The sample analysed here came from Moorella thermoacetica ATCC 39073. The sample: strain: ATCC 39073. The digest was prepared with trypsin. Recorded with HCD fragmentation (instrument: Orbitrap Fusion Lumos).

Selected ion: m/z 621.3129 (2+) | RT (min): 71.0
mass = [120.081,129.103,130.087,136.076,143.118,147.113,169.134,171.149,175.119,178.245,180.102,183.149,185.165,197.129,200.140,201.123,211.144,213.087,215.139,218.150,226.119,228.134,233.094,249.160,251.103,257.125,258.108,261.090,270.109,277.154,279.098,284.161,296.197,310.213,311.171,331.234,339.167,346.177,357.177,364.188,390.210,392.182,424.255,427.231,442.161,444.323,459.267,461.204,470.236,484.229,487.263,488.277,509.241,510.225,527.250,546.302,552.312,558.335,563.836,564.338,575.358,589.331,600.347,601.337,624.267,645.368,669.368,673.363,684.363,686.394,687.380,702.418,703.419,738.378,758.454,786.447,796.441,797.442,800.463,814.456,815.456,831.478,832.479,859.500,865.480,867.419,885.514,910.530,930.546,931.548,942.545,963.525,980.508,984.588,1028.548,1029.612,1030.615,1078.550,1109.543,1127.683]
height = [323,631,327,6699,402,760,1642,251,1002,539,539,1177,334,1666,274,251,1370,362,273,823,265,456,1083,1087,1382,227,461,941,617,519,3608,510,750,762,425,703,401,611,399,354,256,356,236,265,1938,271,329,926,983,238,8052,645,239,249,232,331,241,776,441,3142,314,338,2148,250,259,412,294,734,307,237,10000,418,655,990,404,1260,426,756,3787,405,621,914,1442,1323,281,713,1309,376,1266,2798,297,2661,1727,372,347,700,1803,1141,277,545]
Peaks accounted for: 175.119 = y1 | 390.210 = y4 | 487.263 = y5 | 600.347 = y6 | 687.380 = y7 | 800.463 = y8 | 963.525 = y9 | 1078.550 = y10 | 279.098 = b2 | 442.161 = b3 | 470.236 = y5-NH3 | 669.368 = y7-H2O | 261.090 = b2-H2O | 624.267 = b5-H2O | 251.103 = a2 | 201.123 = LS internal | 226.119 = PGA internal | 249.160 = YL-CO internal | 277.154 = YL internal | 346.177 = YLS-H2O internal | 364.188 = YLS internal | 392.182 = DYL internal | 136.076 = imm Y
Rank 1: YDYLSLPGASR 99%
PTMs: none | Calculated mass: 1240.6088 Da | Mass error: +2.0 ppm | Matched intensity: 48% | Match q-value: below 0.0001 | Observed mass: 1240.611 Da
Probably mixed in: LPVVQQMILAK/2 at m/z 620.38, with 147.113 = y1 | 211.144 = b2 | 218.150 = y2 | 310.213 = b3 | 331.234 = y3 | 575.358 = y5 | 703.419 = y6 | 796.441 = b7 | 831.478 = y7 | 930.546 = y8 | 1029.612 = y9